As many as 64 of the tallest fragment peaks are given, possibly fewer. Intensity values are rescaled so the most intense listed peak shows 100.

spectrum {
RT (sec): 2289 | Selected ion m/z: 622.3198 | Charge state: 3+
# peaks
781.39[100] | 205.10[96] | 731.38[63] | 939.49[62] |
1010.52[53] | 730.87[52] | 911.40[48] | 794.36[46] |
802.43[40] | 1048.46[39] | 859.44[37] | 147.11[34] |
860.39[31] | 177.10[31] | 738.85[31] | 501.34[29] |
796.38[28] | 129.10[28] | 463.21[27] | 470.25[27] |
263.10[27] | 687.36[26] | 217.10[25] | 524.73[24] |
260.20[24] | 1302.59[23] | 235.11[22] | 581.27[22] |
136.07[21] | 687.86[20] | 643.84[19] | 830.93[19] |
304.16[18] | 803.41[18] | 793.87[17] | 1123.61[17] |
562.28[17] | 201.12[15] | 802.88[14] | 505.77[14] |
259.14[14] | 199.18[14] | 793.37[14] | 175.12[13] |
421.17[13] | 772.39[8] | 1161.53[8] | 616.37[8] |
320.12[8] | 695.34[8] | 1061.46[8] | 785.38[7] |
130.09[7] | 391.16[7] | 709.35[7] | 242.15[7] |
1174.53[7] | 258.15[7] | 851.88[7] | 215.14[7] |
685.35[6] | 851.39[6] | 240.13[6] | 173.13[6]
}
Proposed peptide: FGVTSSYLAHADDLQIK (prob. 0.99)
Mods: none; Molecular formula: C84H129N21O27; Error: +0.5 ppm; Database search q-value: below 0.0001; Protein's organism: Nezara viridula; Precursor neutral mass: 1863.938 Da
Fragment assignments: {"y1-H2O": 129.10, "y1-NH3": 130.09, "Y immonium": 136.07, "y1": 147.11, "internal-VT-CO": 173.13, "a2": 177.10, "internal-VT": 201.12, "b2": 205.10, "internal-GVT-H2O": 240.13, "internal-LQ": 242.15, "internal-GVT": 258.15, "y2": 260.20, "b3": 304.16, "y8^2+": 470.25, "y4": 501.34, "y9^2+": 505.77, "y5": 616.37, "y11^2+": 643.84, "y12^2+": 687.36, "y13^2+": 730.87, "y13^2+ iso1": 731.38, "y14-H2O^2+": 772.39, "y14^2+": 781.39, "b15-H2O^2+": 794.36, "y7": 802.43, "y15^2+": 830.93, "y16^2+": 859.44, "y8": 939.49, "y9": 1010.52, "y10": 1123.61}
Looks chimeric with: FDQSDILHDSFVC(+57.02)AGR [z=3] - y1 175.12, b2 263.10, b3 391.16, y4 463.21, y6 709.35, y7 796.38, y8 911.40, y9 1048.46

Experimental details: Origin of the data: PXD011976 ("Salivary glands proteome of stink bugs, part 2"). Sampled organism(s): Nezara viridula. The sample: material: salivary glands; sex and stage: mature female; extract: soluble protein extract, trypsin digest. Cleavage enzyme: trypsin. The instrument in this experiment was Q Exactive Plus.